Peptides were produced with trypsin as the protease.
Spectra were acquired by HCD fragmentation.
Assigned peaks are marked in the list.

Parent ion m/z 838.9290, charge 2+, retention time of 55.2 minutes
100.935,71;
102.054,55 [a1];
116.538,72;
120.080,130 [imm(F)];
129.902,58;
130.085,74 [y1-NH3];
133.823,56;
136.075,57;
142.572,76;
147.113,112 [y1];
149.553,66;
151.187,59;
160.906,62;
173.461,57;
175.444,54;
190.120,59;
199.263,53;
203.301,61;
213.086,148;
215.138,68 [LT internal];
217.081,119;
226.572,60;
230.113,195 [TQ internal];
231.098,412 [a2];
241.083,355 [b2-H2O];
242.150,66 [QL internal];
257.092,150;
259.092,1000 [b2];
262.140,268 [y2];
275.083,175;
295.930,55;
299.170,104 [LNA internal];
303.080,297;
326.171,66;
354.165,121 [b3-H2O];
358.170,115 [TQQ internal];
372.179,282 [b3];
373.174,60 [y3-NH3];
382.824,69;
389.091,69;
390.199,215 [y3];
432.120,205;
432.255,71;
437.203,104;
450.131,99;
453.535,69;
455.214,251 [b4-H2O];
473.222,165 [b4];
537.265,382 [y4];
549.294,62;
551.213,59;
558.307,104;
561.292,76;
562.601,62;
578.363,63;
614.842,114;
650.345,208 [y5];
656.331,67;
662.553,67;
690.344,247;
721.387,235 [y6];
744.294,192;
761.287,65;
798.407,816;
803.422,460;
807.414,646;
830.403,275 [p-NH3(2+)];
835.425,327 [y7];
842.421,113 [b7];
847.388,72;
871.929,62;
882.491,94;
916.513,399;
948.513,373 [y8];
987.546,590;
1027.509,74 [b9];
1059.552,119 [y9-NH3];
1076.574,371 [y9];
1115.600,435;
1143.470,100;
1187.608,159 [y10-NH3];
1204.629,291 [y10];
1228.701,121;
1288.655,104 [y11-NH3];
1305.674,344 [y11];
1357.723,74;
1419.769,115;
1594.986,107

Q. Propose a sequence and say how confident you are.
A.
#1 (+42.01)-SELTQQLNALFQDK, 99%